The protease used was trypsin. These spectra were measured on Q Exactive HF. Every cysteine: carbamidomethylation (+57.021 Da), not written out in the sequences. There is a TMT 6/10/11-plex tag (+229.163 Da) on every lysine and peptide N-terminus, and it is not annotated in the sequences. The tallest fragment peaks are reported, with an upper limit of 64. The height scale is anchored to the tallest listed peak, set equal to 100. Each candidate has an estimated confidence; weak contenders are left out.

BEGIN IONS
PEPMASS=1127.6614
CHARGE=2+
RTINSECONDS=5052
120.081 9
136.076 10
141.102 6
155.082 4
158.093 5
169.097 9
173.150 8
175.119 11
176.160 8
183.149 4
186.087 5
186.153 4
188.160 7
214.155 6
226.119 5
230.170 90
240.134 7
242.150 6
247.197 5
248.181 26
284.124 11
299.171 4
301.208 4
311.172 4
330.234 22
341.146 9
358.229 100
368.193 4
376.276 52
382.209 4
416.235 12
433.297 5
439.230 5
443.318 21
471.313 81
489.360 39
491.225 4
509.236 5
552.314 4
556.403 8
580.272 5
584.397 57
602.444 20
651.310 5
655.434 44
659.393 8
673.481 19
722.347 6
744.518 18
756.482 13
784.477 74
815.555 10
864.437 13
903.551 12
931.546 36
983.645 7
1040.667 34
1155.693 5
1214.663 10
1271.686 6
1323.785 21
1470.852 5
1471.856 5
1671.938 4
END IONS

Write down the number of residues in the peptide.
It contains 18 residues.

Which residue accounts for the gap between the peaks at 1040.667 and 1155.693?
The observed gap, 115.026, agrees with the residue mass of aspartate (D), 115.027.

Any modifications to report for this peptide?
No, none to report.

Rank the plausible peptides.
#1 QIIAEFPADGPAAAAILK (prob. 0.99)

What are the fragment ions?
120.081 → Imm-F
141.102 → int. PA-CO
155.082 → int. GP
169.097 → int. PA
226.119 → int. GPA
230.170 → tag ion
240.134 → int. PAA
284.124 → int. PAD
311.172 → int. PAAA
330.234 → a1
341.146 → int. PADG
358.229 → b1
376.276 → y1
382.209 → int. PAAAA
443.318 → a2
471.313 → b2
489.360 → y2
509.236 → int. PADGPA
556.403 → a3
584.397 → b3
602.444 → y3
655.434 → b4
673.481 → y4
744.518 → y5
756.482 → a5
784.477 → b5
815.555 → y6
903.551 → a6
931.546 → b6
983.645 → y8
1040.667 → y9
1155.693 → y10
1214.663 → b9
1271.686 → b10
1323.785 → y12
1470.852 → y13
1471.856 → y13 isotope

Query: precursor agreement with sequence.
By calculation the m/z is 1127.6642, which means an error of -2.5 ppm.